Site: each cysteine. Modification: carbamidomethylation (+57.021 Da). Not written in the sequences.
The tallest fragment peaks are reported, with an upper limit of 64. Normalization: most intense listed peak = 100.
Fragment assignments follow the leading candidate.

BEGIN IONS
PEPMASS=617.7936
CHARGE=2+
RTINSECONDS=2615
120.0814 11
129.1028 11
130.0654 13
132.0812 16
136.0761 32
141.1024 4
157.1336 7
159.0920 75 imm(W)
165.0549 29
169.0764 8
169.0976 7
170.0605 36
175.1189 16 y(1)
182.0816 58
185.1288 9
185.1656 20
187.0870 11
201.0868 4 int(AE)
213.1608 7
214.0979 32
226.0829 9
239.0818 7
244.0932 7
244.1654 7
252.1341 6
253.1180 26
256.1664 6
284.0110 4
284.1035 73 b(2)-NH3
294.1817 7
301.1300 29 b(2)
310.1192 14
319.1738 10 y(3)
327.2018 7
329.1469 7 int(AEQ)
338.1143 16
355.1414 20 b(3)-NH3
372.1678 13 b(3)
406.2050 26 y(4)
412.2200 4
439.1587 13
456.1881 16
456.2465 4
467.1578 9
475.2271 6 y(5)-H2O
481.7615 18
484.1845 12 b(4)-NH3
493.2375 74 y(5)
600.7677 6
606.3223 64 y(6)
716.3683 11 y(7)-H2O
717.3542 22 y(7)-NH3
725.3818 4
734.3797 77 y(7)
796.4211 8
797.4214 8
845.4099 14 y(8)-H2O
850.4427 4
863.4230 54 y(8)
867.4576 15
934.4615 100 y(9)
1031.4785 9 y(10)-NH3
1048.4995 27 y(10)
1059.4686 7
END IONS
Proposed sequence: WNAEQLSSGSR - very strong, 99%
Mods: none
Share of listed intensity explained: 58%
Bond coverage: 9 of 10
From protein: Fizzy-related protein homolog (FZR1, Q9UM11)
Protein's organism: Homo sapiens

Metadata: Sample origin: Homo sapiens. Fragmentation method: HCD.